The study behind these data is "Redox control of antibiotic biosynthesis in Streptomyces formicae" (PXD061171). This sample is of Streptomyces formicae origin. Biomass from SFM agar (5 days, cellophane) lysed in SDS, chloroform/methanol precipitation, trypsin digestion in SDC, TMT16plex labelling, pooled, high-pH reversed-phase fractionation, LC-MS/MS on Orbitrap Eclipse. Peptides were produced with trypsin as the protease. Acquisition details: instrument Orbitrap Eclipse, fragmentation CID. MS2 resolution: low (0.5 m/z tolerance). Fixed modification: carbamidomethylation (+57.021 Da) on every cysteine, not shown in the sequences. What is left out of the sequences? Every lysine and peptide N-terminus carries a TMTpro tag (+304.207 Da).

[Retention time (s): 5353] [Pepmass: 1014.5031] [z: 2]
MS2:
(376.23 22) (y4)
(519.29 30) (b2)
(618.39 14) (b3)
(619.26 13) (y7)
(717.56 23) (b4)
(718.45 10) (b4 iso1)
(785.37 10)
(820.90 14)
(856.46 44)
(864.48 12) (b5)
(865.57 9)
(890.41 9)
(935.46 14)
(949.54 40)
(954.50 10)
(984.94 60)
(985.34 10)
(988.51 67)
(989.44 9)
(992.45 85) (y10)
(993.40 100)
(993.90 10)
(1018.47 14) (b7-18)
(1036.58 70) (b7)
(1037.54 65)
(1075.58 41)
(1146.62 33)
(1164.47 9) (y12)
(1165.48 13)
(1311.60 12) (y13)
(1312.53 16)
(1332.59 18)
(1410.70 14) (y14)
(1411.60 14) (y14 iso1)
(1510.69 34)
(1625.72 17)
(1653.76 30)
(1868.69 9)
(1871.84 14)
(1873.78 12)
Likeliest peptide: VDVVFGDPFEAGDGSGR
Assignment confidence: 90%
Theoretical neutral mass: 2026.9921 Da
Precursor mass error: -0.2 ppm
Intensity explained: 33%
Bonds covered: 7 of 16
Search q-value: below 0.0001
From protein: 1-acyl-sn-glycerol-3-phosphate acyltransferase (KY5_1656c, A0A291Q5F7)
Location: 179-195
Species: Streptomyces formicae